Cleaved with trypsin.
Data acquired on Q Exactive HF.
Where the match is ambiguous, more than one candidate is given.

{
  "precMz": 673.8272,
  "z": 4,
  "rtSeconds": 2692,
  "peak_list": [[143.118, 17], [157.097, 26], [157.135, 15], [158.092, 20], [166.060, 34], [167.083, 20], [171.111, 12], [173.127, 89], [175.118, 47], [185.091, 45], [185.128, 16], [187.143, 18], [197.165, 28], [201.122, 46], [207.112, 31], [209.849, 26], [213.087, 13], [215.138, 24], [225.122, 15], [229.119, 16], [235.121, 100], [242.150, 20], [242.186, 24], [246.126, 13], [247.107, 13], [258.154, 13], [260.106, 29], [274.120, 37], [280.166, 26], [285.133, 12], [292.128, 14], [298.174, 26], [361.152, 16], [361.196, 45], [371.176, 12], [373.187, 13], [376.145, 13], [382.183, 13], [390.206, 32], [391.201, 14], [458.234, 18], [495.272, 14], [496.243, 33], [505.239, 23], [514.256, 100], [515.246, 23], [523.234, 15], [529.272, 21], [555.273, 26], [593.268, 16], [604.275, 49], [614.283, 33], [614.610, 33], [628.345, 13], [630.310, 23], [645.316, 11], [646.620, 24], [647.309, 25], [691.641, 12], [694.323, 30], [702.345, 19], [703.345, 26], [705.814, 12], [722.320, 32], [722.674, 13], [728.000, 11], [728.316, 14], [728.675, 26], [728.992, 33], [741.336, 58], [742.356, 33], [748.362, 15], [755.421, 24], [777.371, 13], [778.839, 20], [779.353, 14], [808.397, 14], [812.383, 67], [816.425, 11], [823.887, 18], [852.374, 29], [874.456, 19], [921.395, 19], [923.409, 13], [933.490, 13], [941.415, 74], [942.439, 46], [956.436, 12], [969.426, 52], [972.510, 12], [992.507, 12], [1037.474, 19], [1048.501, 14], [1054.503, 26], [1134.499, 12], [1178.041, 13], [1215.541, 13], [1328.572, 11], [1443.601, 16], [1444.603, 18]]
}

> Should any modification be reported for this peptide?
Yes, namely carbamidomethylation on C14.

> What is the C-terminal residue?
Arginine, R.

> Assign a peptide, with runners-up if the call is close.
KIPSITDPHFIDNC(cam)IEAHNEWR (prob. 99%)

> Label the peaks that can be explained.
158.09	y1-NH3
175.12	y1
242.19	b2
280.17	int. IPS-H2O
298.17	int. IPS
361.20	y2
371.18	y5(2+)
382.18	int. PHF
495.27	b9(2+)
604.28	y4
614.28	y14(3+)
646.62	y15(3+)
722.32	y11(2+)
741.34	y5
755.42	b7
778.84	y12(2+)
812.38	y6
852.37	y13(2+)
923.41	y7-H2O
941.42	y7
969.43	y15(2+)
972.51	b9-NH3
1037.47	y8-NH3
1054.50	y8
1328.57	y10
1443.60	y11
1444.60	y11 iso1

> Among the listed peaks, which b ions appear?
b2, b7 and b9.

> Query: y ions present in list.
y1, y2, y4, y5, y6, y7, y8, y10, y11, y12, y13, y14 and y15.